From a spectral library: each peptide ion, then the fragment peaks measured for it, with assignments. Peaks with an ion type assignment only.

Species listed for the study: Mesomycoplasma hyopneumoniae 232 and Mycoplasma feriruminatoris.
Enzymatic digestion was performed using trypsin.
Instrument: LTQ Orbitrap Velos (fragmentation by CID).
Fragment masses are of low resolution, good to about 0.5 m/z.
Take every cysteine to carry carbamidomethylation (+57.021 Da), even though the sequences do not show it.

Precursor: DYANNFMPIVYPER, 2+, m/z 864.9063
401.15 | 34 = y(3)+
547.26 | 3 = y(4)-NH3+
561.16 | 5 = b(5)-NH3+
564.24 | 89 = y(4)+
565.24 | 12 = y(4)+ M+1
578.31 | 5 = b(5)+
663.40 | 21 = y(5)+
664.32 | 7 = y(5)+ M+1
690.36 | 5 = y(11)++
707.26 | 4 = b(6)-H2O+
708.36 | 19 = b(6)-NH3+
709.32 | 4 = b(6)-NH3+ M+1
725.34 | 16 = b(6)+
726.38 | 4 = b(6)+ M+1
776.48 | 4 = y(6)+
839.36 | 5 = b(7)-NH3+
873.51 | 100 = y(7)+
874.51 | 25 = y(7)+ M+1
986.60 | 3 = y(8)-H2O+
1004.52 | 67 = y(8)+
1005.51 | 16 = y(8)+ M+1
1049.42 | 5 = b(9)-NH3+
1050.55 | 3 = b(9)-NH3+ M+1
1066.58 | 7 = b(9)+
1147.58 | 4 = b(10)-H2O+
1148.54 | 18 = b(10)-NH3+
1149.56 | 10 = b(10)-NH3+ M+1
1151.59 | 17 = y(9)+
1152.68 | 7 = y(9)+ M+1
1165.47 | 34 = b(10)+
1166.58 | 12 = b(10)+ M+1
1265.60 | 8 = y(10)+
1266.68 | 3 = y(10)+ M+1
1311.57 | 12 = b(11)-NH3+
1312.64 | 4 = b(11)-NH3+ M+1
1328.60 | 24 = b(11)+
1329.61 | 11 = b(11)+ M+1
1379.77 | 4 = y(11)+
Certainty: 99%

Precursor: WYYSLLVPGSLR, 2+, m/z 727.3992
322.18 | 6 = a(2)+
350.14 | 8 = b(2)+
513.29 | 5 = b(3)+
514.36 | 2 = b(3)+ M+1
529.36 | 100 = y(5)+
530.36 | 26 = y(5)+ M+1
600.30 | 3 = b(4)+
628.46 | 47 = y(6)+
629.42 | 15 = y(6)+ M+1
685.40 | 5 = a(5)+
695.43 | 8 = b(5)-H2O+
741.55 | 44 = y(7)+
742.53 | 19 = y(7)+ M+1
798.50 | 3 = a(6)+
808.49 | 6 = b(6)-H2O+
826.43 | 16 = b(6)+
827.50 | 8 = b(6)+ M+1
854.57 | 7 = y(8)+
855.60 | 4 = y(8)+ M+1
897.56 | 3 = a(7)+
907.55 | 13 = b(7)-H2O+
908.55 | 9 = b(7)-H2O+ M+1
925.56 | 22 = b(7)+
941.65 | 14 = y(9)+
942.67 | 7 = y(9)+ M+1
1104.74 | 14 = y(10)+
1105.74 | 10 = y(10)+ M+1
Certainty: 99%

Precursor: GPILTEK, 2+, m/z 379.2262
127.00 | 18 = a(2)+
129.09 | 3 = y(1)-H2O+
147.07 | 7 = y(1)+
155.01 | 30 = b(2)+
240.11 | 17 = a(3)+
258.10 | 4 = y(2)-H2O+
268.13 | 23 = b(3)+
276.11 | 3 = y(2)+
350.79 | 38 = y(6)++
454.27 | 2 = a(5)+
472.25 | 12 = y(4)-H2O+
473.29 | 2 = y(4)-H2O+ M+1
482.33 | 4 = b(5)+
490.28 | 100 = y(4)+
491.28 | 17 = y(4)+ M+1
585.34 | 4 = y(5)-H2O+
593.39 | 4 = b(6)-H2O+
594.43 | 1 = b(6)-H2O+ M+1
603.36 | 69 = y(5)+
604.37 | 14 = y(5)+ M+1
611.41 | 3 = b(6)+
Certainty: 99%